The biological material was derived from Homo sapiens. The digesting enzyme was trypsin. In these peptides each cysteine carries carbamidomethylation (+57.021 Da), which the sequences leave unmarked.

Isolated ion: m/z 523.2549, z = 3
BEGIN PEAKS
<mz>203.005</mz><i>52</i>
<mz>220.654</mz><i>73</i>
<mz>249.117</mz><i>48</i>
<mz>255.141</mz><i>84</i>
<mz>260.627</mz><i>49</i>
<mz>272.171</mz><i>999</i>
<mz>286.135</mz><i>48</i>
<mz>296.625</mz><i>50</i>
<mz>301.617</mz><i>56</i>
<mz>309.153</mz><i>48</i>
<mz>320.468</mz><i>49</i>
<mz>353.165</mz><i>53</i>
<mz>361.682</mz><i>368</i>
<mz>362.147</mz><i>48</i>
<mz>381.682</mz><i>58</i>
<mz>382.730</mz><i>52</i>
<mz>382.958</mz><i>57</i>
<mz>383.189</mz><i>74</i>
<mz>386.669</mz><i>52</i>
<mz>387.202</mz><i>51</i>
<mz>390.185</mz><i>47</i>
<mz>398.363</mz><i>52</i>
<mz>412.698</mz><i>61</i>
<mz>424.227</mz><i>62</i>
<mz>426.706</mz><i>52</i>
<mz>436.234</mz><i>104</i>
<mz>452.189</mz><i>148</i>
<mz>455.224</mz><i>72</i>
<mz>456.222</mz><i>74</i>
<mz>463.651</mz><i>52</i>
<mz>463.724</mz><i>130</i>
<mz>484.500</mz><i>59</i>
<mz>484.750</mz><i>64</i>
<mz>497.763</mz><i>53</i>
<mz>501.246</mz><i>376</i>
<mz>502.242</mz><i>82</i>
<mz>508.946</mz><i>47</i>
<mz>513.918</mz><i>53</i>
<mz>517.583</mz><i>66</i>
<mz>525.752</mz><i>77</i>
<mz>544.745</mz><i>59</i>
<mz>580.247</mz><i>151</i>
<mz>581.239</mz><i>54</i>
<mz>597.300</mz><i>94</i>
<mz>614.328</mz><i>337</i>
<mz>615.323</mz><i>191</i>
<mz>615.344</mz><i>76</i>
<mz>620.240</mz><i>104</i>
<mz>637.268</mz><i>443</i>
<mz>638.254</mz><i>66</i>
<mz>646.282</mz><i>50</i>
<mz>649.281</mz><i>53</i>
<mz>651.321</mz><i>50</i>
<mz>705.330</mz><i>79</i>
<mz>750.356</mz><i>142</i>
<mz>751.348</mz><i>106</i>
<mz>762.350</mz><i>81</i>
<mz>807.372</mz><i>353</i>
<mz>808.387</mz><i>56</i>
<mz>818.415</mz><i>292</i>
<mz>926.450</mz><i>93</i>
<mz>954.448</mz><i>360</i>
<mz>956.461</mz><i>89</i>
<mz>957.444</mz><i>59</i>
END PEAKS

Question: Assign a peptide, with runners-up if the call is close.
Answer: ANEHQGIGFLNDPR
Conf.: near certain
Alternatives: -

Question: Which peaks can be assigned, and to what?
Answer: 255.141 is y2-NH3, 272.171 is y2, 387.202 is y3, 436.234 is HQGI internal, 452.189 is b4, 501.246 is y4, 517.583 is precursor-NH3+++, 525.752 is b10-NH3++, 580.247 is b5, 597.300 is y5-NH3, 614.328 is y5, 620.240 is b6-NH3, 637.268 is b6, 750.356 is b7, 807.372 is b8, 818.415 is y7, 926.450 is a9, 954.448 is b9

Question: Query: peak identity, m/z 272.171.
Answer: m/z 272.171 = y2; the last 2 residues (PR), charge 1+.